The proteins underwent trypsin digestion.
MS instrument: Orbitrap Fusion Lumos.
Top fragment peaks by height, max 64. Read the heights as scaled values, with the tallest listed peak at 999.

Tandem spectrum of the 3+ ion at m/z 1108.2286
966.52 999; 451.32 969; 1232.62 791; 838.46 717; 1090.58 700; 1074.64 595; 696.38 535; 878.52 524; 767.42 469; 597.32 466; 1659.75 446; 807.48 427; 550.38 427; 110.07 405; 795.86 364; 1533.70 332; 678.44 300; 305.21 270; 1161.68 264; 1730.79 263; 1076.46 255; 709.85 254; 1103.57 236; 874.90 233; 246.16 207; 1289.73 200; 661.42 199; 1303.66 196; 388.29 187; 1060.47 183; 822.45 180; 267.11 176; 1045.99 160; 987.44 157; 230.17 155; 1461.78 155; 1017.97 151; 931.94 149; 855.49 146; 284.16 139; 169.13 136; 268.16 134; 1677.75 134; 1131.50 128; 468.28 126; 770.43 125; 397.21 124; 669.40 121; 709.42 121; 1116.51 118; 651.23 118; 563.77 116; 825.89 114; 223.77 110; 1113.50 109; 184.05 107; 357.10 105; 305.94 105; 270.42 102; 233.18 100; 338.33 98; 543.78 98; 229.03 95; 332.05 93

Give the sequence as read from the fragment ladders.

Precursor (3+) at m/z 1108.2286: neutral mass 3321.664 Da.

Series: y; read from: C-terminus; start: water plus a proton (19.018):
y1 451.32: +432.30 = K(+304.21)
y2 550.38: +99.06 = V
y3 678.44: +128.06 = Q
y4 807.48: +129.04 = E
y5 878.52: +71.04 = A
y7 1074.64: +196.12 = a gap that may be P + V (this step gives no order)
y8 1161.68: +87.04 = S
y 1289.73: +128.05 = a gap that may be Q, or A + G (this step gives no order)
y 1461.78: +172.05 = a gap that may be D + G (this step gives no order)
Beyond the last y ion, up to the whole peptide (MH+): 1860.89 = residues not identified by this step

We read the b series from the N-terminus, starting from a proton (1.007):
b1 468.28: +467.27 = Y with the terminal +304.21
b2 597.32: +129.04 = E
b3 696.38: +99.06 = V
b4 767.42: +71.04 = A
b5 838.46: +71.04 = A
b6 966.52: +128.06 = Q
b7 1103.57: +137.05 = H
b8 1232.62: +129.05 = E
b9 1303.66: +71.04 = A
b11 1533.70: +230.04 = maybe D + D
b13 1677.75: +144.05 = a gap that may be G + S (this step gives no order)

Joining the ladders at b 1677.75 and y 1461.78: 184.15 = residues not identified by this step

Reading, N- to C-terminus: [TMTpro]-YEVAAQHEA<230.04><144.05><184.15><172.05><128.05>S<196.12>AEQVK[TMTpro] (unresolved stretches are given as masses).

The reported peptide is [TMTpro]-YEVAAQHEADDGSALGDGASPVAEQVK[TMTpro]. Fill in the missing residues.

DD accounts for the 230.04 gap (calc. 230.054).
GS accounts for the 144.05 gap (calc. 144.053).
AL accounts for the 184.15 gap (calc. 184.121).
GD accounts for the 172.05 gap (calc. 172.048).
GA accounts for the 128.05 gap (calc. 128.059).
PV accounts for the 196.12 gap (calc. 196.121).
The whole peptide comes to 3321.661 Da, against 3321.664 measured.

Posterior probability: 99%
Peak assignments: 451.32 y1 +K[TMTpro], 550.38 y2 +V, 678.44 y3 +Q, 807.48 y4 +E, 878.52 y5 +A, 1074.64 y7 +PV, 1161.68 y8 +S, 1289.73 y10 +GA, 1461.78 y12 +GD, 468.28 b1 +[TMTpro]-Y, 597.32 b2 +E, 696.38 b3 +V, 767.42 b4 +A, 838.46 b5 +A, 966.52 b6 +Q, 1103.57 b7 +H, 1232.62 b8 +E, 1303.66 b9 +A, 709.85 b10²⁺ +D, 1533.70 b11 +D, 795.86 b12²⁺ +G, 1677.75 b13 +S, 874.90 b14²⁺ +A, 1045.99 b18²⁺, 661.42 y3-NH3, 543.78 b7-NH3²⁺, 1659.75 b13-H2O, 1730.79 b14-H2O, 1116.51 b20-NH3²⁺, 267.11 internal HE, 268.16 internal PVA, 284.16 internal SPV, 397.21 internal PVAE, 110.07 H immonium, 305.21 intact tag